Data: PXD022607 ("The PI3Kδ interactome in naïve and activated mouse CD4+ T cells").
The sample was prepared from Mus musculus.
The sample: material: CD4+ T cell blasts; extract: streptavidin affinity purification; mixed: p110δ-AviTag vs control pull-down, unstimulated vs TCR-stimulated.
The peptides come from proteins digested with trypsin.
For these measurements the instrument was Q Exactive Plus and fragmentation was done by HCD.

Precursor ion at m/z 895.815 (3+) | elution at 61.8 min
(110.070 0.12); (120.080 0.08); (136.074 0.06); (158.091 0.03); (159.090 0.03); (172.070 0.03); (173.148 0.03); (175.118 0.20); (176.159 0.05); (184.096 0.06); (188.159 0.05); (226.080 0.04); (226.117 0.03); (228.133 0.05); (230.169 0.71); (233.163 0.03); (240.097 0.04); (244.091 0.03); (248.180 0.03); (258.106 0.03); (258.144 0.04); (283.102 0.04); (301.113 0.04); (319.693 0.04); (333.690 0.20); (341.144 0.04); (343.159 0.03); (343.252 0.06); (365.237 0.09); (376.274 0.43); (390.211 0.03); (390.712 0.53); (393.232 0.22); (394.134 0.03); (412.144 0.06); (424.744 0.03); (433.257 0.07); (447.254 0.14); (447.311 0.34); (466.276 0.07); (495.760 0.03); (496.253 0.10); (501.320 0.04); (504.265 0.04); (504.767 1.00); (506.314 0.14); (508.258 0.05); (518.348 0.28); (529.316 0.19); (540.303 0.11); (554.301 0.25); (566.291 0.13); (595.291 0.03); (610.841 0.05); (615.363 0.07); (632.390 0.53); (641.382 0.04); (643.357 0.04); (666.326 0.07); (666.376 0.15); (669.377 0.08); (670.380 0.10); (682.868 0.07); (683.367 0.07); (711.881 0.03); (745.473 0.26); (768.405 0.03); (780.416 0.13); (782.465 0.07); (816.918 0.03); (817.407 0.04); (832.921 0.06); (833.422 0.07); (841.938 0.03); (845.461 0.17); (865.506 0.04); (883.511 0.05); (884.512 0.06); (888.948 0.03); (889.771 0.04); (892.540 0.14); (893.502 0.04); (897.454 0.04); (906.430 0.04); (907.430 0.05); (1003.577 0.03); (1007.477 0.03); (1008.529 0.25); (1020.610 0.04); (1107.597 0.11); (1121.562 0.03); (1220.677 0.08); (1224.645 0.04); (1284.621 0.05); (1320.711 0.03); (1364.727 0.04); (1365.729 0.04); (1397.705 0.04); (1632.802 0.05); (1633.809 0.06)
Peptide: no confident match
Precursor neutral mass: 2684.423 Da